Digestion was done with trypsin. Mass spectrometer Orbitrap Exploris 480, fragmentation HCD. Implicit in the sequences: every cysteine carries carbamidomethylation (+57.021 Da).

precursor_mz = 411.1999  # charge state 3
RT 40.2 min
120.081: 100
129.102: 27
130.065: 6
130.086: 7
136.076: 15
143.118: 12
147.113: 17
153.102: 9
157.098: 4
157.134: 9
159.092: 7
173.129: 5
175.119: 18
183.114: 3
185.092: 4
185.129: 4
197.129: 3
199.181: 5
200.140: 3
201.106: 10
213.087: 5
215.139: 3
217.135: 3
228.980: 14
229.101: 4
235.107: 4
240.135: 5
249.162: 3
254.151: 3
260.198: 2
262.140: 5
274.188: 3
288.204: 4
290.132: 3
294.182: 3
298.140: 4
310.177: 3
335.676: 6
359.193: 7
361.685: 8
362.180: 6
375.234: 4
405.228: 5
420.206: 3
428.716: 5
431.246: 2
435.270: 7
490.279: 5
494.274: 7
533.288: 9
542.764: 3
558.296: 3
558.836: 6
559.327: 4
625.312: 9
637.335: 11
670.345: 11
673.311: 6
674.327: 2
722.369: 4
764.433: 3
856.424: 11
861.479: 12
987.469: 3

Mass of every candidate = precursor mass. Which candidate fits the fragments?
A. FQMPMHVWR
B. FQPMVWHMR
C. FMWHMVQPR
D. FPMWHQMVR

D
The b and y ion matches total 2 for A, 2 for B, 2 for C and 10 for D.

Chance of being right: 0.99
Peak identities: [(120.08, "immonium F"), (175.12, "y1"), (670.35, "y5"), (856.42, "y6"), (533.29, "y4"), (159.09, "immonium W"), (362.18, "y8+++"), (335.68, "y5++"), (428.72, "y6++"), (405.23, "y3"), (420.21, "y6-NH3++"), (542.76, "y8++"), (987.47, "y7"), (217.14, "a2"), (274.19, "y2")]